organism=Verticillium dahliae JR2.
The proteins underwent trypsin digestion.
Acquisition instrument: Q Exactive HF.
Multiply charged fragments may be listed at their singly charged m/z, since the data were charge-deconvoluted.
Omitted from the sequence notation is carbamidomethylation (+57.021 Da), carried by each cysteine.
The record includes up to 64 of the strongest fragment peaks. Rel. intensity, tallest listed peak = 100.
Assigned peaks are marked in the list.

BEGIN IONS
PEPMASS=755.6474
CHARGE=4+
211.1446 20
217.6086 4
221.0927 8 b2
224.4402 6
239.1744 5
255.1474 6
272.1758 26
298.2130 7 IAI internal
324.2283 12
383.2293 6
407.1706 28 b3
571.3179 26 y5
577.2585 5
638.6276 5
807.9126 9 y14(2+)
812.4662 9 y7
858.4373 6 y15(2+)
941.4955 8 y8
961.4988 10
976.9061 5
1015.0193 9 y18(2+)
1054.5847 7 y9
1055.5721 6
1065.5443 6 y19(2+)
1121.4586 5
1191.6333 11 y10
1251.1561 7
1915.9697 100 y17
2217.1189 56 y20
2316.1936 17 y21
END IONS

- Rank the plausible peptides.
  GYWIAIVSTIAETTANHHLELQPGLER
Estimated confidence: 0.99

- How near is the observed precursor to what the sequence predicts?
  Calculated m/z 755.6464 implies an error of +1.4 ppm.